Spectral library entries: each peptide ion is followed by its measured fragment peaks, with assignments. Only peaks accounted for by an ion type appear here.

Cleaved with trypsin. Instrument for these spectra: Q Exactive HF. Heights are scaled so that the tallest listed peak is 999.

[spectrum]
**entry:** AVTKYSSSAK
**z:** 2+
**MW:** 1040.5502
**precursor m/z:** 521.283
m/z,интенсивность,отнесение
129.102,999,y1-H2O
130.086,193,y1-NH3
136.076,62,imm Y
143.118,462,a2
147.113,163,y1
171.113,232,b2
212.139,47,internal TK-H2O
218.151,59,y2
230.150,157,internal TK
244.165,94,a3
305.181,49,y3
392.213,60,y4
479.247,197,y5
545.310,59,b5-H2O
642.310,453,y6
770.404,112,y7
871.455,197,y8
Probability: 99%

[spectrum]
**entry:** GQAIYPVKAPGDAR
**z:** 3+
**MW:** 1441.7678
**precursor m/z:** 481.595
m/z,интенсивность,отнесение
136.076,846,imm Y
158.093,158,a2
169.060,302,b2-NH3
175.119,334,y1
186.088,557,b2
246.156,999,y2
257.125,168,b3
396.262,120,internal PVKA
418.203,102,y4
515.255,440,y5
586.294,329,y6
714.392,335,y7
813.458,135,y8
910.505,257,y9
Probability: 99%

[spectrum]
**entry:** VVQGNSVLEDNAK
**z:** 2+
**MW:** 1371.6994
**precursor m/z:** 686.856
m/z,интенсивность,отнесение
129.102,999,y1-H2O
130.086,325,y1-NH3
147.113,260,y1
171.149,947,a2
199.145,381,b2
332.195,244,y3
447.218,369,y4
558.249,221,y5-H2O
576.263,382,y5
689.343,474,y6
1046.519,304,y10
Probability: 99%

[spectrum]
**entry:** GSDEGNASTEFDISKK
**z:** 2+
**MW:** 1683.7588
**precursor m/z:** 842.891
m/z,интенсивность,отнесение
120.081,370,imm F
127.050,171,b2-H2O
129.102,999,y1-H2O
130.087,152,y1-NH3
147.113,186,y1
242.078,320,b3-H2O
260.087,176,b3
275.208,149,y2
362.242,493,y3
371.120,140,b4-H2O
475.324,216,y4
590.350,233,y5
737.421,152,y6
866.466,132,y7
967.502,202,y8
1054.530,337,y9
Probability: 90%

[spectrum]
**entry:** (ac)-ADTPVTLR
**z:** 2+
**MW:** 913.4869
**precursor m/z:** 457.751
m/z,интенсивность,отнесение
158.093,100,y1-NH3
175.119,385,y1
229.083,204,b2
280.166,77,internal TPV-H2O
288.205,47,y2
293.191,63,y5++
298.177,102,internal TPV
372.228,87,y3-NH3
389.252,325,y3
488.322,309,y4
568.352,45,y5-NH3
585.372,999,y5
686.420,89,y6
783.449,63,y7-H2O
801.443,58,y7
Probability: 99%

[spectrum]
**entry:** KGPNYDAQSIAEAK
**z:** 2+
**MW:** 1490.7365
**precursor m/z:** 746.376
m/z,интенсивность,отнесение
129.103,999,y1-H2O
130.087,184,y1-NH3
136.076,218,imm Y
147.113,308,y1
186.125,91,b2
212.104,151,internal PN
218.150,455,y2
329.181,124,y3-H2O
418.228,221,y4
817.446,122,y8
961.442,171,b9
Probability: 99%